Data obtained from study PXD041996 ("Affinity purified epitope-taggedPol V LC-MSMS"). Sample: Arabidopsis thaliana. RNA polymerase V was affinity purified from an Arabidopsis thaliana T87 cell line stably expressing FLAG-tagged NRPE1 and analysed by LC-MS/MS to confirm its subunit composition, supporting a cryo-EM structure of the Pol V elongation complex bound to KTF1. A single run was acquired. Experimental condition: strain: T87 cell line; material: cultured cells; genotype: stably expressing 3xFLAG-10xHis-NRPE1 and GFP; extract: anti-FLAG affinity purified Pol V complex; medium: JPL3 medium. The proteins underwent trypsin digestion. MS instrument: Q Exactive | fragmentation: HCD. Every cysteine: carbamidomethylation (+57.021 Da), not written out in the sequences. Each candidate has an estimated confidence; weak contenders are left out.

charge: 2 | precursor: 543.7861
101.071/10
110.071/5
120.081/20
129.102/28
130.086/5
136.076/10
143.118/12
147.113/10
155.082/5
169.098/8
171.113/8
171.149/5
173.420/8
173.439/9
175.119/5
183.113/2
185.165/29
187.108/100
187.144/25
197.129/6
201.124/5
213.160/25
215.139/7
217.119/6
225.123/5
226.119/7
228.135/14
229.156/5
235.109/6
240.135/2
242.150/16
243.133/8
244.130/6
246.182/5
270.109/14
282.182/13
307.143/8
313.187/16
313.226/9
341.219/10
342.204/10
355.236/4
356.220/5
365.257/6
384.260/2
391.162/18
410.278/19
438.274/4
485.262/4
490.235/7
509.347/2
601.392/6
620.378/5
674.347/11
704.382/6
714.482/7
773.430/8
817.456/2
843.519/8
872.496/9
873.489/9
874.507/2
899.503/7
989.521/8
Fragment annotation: 147.11 [y(1)]; 307.14 [y(2)]; 704.38 [y(6)]; 817.46 [y(7)]; 989.52 [y(9)]; 155.08 [b(2)]; 270.11 [b(3)]; 129.10 [y(1)-H2O]; 130.09 [y(1)-NH3]
Suggested sequence: PGDLGLNICK (85%); else something unlisted (15%)
PTMs: only the fixed ones | Precursor error: +3.4 ppm | Order taken from the database: G5-I8